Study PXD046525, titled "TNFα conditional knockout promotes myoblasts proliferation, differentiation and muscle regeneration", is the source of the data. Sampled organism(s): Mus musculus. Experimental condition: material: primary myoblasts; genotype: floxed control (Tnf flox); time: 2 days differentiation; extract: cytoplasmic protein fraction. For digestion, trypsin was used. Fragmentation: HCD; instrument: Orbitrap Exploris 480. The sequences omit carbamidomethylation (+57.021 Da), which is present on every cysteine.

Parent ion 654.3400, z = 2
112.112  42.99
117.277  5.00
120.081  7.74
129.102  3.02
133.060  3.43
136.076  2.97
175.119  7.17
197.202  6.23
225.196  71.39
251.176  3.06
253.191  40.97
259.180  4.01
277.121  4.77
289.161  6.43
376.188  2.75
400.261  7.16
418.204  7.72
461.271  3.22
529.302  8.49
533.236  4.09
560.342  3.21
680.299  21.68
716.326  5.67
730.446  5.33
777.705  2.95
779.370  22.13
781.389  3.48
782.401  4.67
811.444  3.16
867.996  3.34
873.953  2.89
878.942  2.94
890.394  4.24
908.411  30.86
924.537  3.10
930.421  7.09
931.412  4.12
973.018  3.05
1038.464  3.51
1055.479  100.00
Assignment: (+26.02)-ILFEVFDENR
Conf.: 0.70
Other candidates: (+26.02)-LLFEVFDENR 0.10
Neutral mass: 1306.665 Da
Peaks accounted for (top candidate): [(112.112, "a(1)"), (120.081, "imm. F"), (175.119, "y(1)"), (225.196, "a(2)"), (253.191, "b(2)"), (277.121, "int(FE)"), (289.161, "y(2)"), (376.188, "int(FEV)"), (400.261, "b(3)"), (418.204, "y(3)"), (529.302, "b(4)"), (533.236, "y(4)"), (680.299, "y(5)"), (779.370, "y(6)"), (890.394, "y(7)-H2O"), (908.411, "y(7)"), (1055.479, "y(8)")]